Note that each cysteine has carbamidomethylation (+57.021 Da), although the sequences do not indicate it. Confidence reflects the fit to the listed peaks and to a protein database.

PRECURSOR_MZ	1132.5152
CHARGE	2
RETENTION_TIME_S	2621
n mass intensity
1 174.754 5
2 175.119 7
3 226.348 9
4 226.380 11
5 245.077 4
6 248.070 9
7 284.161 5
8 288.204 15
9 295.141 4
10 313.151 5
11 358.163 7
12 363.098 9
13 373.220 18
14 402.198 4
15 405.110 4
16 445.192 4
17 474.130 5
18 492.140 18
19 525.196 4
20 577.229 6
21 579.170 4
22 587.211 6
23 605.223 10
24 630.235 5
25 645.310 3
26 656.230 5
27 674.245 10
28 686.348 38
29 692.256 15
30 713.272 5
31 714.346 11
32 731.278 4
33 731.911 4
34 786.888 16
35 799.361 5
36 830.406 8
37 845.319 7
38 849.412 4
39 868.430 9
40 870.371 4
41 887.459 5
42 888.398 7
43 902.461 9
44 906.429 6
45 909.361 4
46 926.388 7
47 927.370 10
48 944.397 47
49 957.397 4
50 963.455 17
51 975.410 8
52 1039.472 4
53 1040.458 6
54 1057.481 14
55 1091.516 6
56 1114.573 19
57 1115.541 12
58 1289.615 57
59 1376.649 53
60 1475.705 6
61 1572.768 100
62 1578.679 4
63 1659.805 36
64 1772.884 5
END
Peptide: SCDELSPVSPTQGGYPSEPTR (99%)
Mods: only the fixed ones; Molecular formula: C94H146N26O37S; Precursor mass error: +4.2 ppm; Share of listed intensity explained: 66%; Backbone bonds with an ion: 15 of 20; Taxon: Homo sapiens; Neutral mass: 2263.016 Da
Marked peaks: {"175.119": "y1+ +R", "373.220": "y3+ +PT", "686.348": "y6+ +PSE", "849.412": "y7+ +Y", "906.429": "y8+ +G", "963.455": "y9+ +G", "1091.516": "y10+ +Q", "1289.615": "y12+ +PT", "645.310": "y12++", "1376.649": "y13+ +S", "1475.705": "y14+ +V", "1572.768": "y15+ +P", "786.888": "y15++", "1659.805": "y16+ +S", "830.406": "y16++", "1772.884": "y17+ +L", "248.070": "b2+ +SC", "363.098": "b3+ +D", "492.140": "b4+ +E", "605.223": "b5+ +L", "692.256": "b6+ +S", "975.410": "b9+ +PVS", "1578.679": "b15+", "474.130": "b4-H2O+", "587.211": "b5-H2O+", "674.245": "b6-H2O+", "870.371": "b8-H2O+", "957.397": "b9-H2O+", "577.229": "a5+", "245.077": "int. DE", "284.161": "int. SPV", "358.163": "int. DEL", "405.110": "int. CDE", "445.192": "int. DELS"}

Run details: The analysed material came from Homo sapiens. Recorded for this sample: strain: MCF7; material: cells; extract: pan-14-3-3 immunoprecipitation. The peptides come from proteins digested with trypsin. MS/MS on Orbitrap Exploris 480, fragmentation by HCD.